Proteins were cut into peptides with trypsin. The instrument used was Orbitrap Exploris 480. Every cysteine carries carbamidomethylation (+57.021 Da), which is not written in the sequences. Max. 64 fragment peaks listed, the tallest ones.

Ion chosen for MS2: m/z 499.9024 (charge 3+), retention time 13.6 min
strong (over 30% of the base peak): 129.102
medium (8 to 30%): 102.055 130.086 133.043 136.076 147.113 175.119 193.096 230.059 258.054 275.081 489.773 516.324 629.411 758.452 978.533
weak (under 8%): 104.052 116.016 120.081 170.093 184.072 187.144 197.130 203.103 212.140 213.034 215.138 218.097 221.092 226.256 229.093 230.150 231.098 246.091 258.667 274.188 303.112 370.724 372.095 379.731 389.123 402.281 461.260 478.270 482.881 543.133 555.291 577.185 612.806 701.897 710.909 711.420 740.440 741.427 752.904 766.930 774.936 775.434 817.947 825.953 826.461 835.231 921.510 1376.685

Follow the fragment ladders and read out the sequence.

Precursor m/z 499.9024 at 3+ works out to 1496.685 Da neutral mass.

y ladder, starting at 19.018 for water plus a proton, read from the C-terminus:
y1 175.119: +156.101 = R
y2 274.188: +99.069 = V
y3 402.281: +128.093 = K
y4 516.324: +114.043 = N
y5 629.411: +113.087 = L/I
y6 758.452: +129.041 = E
y7 921.510: +163.058 = Y
y8 978.533: +57.023 = G
From the final y ion to the full peptide (MH+): 519.16 = a stretch of undetermined residues

b series read N-terminus first; origin at a proton (1.007):
b2 275.081: +274.074 = possibly C(+57.02) + N (order not shown)
b3 389.123: +114.042 = N
b5 577.185: +188.062 = possibly G + M, or S + T (order not shown)

b 389.123 plus y 978.533 differs from the neutral mass plus two protons by 131.04 = M

These steps get as far as [274.074]NMGYELNKVR, leaving the gaps open. Mass does not tell L from I, so L stands for either.

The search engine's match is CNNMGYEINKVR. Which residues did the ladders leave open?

C(cam)N accounts for the 274.074 gap (calc. 274.074).
The whole peptide comes to 1496.686 Da, against 1496.685 measured.

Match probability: 99%
Fragment assignments:
175.119 y1
274.188 y2
402.281 y3
516.324 y4
258.667 y4^2+
629.411 y5
758.452 y6
379.731 y6^2+
921.510 y7
461.260 y7^2+
978.533 y8
489.773 y8^2+
555.291 y9^2+
275.081 b2
389.123 b3
577.185 b5
740.440 y6-18
741.427 y6-17
370.724 y6-18^2+
258.054 b2-17
372.095 b3-17
133.043 a1
193.096 int(GY-28)
218.097 int(NM-28)
221.092 int(GY)
229.093 int(NN)
246.091 int(NM)
303.112 int(NMG)
102.055 imm. E
104.052 imm. M
136.076 imm. Y